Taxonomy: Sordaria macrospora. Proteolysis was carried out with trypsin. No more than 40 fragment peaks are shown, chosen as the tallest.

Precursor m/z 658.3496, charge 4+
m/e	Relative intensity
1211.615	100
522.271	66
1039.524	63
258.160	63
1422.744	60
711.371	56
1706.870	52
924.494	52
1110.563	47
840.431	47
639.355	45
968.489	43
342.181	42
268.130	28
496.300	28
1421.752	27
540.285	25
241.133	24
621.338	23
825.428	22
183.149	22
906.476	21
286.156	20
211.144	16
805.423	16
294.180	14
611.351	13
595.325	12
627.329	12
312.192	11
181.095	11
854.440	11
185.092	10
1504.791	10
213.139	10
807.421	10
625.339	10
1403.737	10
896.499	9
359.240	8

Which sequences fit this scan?
WVPPFPTVPSTPLTAAQQSEHALR, probability 99%

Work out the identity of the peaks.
{"PL-CO internal": 183.15, "PS internal": 185.09, "PL internal": 211.14, "a2": 258.16, "b2": 286.16, "VPP internal": 294.18, "TPL internal": 312.19, "PPF internal": 342.18, "y3": 359.24, "y4": 496.30, "PPFPT internal": 540.29, "y5": 625.34, "b5": 627.33, "y13++": 711.37, "y15++": 805.42, "b7-H2O": 807.42, "b7": 825.43, "y7": 840.43, "a8": 896.50, "b8-H2O": 906.48, "b8": 924.49, "y8": 968.49, "y9": 1039.52, "y10": 1110.56, "y11": 1211.62, "y13-H2O": 1403.74, "y13": 1421.75, "y14-H2O": 1504.79, "y16": 1706.87}